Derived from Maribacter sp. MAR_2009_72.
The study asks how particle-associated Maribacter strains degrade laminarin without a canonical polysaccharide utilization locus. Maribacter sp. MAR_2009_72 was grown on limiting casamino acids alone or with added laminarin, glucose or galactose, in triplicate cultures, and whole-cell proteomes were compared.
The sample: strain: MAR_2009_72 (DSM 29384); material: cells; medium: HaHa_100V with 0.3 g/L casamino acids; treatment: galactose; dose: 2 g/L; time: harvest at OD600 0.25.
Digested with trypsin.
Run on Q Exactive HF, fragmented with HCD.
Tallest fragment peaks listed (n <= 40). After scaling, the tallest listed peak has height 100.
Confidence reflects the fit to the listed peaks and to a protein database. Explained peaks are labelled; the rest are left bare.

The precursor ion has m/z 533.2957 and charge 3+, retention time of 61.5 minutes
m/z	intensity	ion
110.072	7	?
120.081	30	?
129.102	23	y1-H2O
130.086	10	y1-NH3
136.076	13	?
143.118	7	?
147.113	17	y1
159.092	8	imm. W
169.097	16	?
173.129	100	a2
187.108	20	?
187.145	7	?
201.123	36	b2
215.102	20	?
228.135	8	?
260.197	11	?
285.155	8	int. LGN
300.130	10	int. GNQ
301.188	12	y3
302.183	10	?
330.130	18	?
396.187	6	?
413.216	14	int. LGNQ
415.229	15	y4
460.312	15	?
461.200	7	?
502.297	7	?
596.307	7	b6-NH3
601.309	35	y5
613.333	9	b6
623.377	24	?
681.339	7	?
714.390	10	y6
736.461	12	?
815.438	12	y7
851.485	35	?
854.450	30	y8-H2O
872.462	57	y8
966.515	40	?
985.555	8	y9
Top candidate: SILGNQIGTIWNGPK, almost certain, 99%
Calculated mass: 1596.8624 Da | Explained intensity: 57% | Bond coverage: 9 of 14 | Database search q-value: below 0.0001 | Measured neutral mass: 1596.865 Da